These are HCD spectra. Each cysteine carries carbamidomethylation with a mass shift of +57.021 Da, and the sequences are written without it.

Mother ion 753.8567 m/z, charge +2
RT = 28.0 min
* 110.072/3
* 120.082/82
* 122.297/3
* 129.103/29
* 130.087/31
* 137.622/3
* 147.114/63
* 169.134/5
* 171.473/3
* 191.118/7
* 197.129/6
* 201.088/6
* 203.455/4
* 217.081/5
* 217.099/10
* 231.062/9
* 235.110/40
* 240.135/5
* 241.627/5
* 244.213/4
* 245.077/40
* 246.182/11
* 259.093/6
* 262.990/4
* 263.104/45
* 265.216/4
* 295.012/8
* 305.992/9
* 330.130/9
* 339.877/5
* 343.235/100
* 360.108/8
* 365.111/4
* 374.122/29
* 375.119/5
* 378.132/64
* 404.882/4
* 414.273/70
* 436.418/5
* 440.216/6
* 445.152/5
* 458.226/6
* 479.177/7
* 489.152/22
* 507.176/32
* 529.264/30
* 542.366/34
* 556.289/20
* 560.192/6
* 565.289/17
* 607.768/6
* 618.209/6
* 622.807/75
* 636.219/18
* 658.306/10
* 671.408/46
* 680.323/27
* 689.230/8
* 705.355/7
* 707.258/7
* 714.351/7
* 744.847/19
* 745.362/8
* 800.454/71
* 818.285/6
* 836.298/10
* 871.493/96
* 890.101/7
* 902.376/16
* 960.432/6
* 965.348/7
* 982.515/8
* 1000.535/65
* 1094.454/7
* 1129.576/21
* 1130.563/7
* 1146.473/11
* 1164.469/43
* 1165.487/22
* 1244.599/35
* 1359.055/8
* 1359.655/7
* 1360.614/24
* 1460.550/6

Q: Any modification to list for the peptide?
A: None.

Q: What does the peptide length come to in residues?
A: Residue count: 13.

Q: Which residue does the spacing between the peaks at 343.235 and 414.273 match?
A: The gap comes to 71.038. The residue that fits is alanine (A), residue mass 71.037.

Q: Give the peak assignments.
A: y1 at 147.114, y2 at 246.182, y3 at 343.235, y4 at 414.273, y5 at 542.366, y6 at 671.408, y7 at 800.454, y8 at 871.493, y9 at 1000.535, y10 at 1129.576, y10++ at 565.289, y11 at 1244.599, y11++ at 622.807, y12 at 1359.655, y12++ at 680.323, b2 at 263.104, b3 at 378.132, b4 at 507.176, b5 at 636.219, b6 at 707.258, b7 at 836.298, b8 at 965.348, b10 at 1164.469, b12 at 1360.614, y1-H2O at 129.103, y1-NH3 at 130.087, y9-H2O at 982.515, y10-H2O++ at 556.289, b5-H2O at 618.209, b7-H2O at 818.285, b10-H2O at 1146.473, a2 at 235.110, a4 at 479.177, precursor-H2O++ at 744.847, internal PV-CO at 169.134, internal PV at 197.129, internal EA at 201.088, internal DE-CO at 217.081, internal DD at 231.062, internal DE at 245.077, internal EE at 259.093, internal EEA at 330.130, internal DDE at 360.108, internal DEE at 374.122, internal AEEK at 458.226, internal DDEE at 489.152, immonium F at 120.082

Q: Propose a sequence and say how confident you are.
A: FDDEEAEEKAPVK (99%)

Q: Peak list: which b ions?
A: b2, b3, b4, b5, b6, b7, b8, b10 and b12.